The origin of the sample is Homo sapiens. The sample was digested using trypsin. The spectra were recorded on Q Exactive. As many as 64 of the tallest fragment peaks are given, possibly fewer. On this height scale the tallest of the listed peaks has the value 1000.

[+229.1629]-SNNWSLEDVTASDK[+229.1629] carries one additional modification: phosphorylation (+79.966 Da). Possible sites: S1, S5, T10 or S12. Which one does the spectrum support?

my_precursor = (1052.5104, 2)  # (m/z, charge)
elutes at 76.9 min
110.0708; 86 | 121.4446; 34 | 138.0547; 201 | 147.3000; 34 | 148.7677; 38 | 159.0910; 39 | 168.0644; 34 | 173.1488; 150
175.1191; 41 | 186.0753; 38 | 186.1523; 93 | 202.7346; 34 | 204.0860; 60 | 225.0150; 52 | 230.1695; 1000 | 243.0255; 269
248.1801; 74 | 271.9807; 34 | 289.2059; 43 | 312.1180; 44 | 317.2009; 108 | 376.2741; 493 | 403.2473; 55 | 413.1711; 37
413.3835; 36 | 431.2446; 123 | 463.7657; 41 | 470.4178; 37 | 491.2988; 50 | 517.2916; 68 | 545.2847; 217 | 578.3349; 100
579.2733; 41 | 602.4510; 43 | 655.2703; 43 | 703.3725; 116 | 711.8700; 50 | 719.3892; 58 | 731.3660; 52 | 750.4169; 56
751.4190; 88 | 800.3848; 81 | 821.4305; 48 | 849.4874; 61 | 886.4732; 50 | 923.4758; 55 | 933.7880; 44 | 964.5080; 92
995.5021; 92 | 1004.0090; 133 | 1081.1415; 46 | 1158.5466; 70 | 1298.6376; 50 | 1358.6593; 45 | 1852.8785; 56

Compatible with b1 at 317.2009, b2 at 431.2446 and b3 at 545.2847: S5. Not compatible: S1. What is seen for y5 at 750.4169, y6 at 849.4874 and y7 at 964.5080 fits S5 and does not fit T10. What is seen for y3 at 578.3349, y6 at 849.4874 and y7 at 964.5080 fits S5 and does not fit S12. The modification is located at S5, i.e. [+229.1629]-SNNWS[+79.9663]LEDVTASDK[+229.1629].

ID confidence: 90%
What each peak is:
| m/z | ion |
|---|---|
| 159.0910 | W immonium |
| 230.1695 | intact tag |
| 289.2059 | a1 |
| 317.2009 | b1 |
| 376.2741 | y1 |
| 403.2473 | a2 |
| 431.2446 | b2 |
| 491.2988 | y2 |
| 517.2916 | a3 |
| 545.2847 | b3 |
| 578.3349 | y3 |
| 703.3725 | a4 |
| 731.3660 | b4 |
| 750.4169 | y5 |
| 800.3848 | b5-98 |
| 849.4874 | y6 |
| 964.5080 | y7 |